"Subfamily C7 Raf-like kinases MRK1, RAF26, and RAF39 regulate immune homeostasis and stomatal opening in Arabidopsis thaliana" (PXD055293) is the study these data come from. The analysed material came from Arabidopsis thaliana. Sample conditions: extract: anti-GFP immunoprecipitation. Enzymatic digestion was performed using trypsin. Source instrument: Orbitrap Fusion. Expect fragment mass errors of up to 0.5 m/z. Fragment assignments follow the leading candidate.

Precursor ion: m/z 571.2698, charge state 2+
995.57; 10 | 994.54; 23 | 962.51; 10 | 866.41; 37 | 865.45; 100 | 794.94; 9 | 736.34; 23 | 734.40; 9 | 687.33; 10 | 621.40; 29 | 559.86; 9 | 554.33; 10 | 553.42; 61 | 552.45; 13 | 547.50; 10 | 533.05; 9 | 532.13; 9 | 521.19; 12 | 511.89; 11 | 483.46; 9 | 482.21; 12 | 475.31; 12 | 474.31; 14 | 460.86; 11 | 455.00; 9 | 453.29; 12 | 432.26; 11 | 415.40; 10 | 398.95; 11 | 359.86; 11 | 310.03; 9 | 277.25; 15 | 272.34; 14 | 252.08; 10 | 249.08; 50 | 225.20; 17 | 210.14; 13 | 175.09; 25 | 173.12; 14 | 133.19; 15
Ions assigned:
y1 175.09
y3 474.31
y4 621.40
y5 736.34
y6 865.45
y7 994.54
b2 277.25
b4 521.19
a2 249.08
y6 iso1 866.41
y7 iso1 995.57
Putative IDs:
1) FEEDFWIR, 99%
Modifications: none
Molecular formula: C55H72N12O15
Precursor error: +0.9 ppm
Explained intensity: 48%
Cleavages seen: 6 of 7
Measured neutral mass: 1140.525 Da
Stretches of unproven order: W6-I7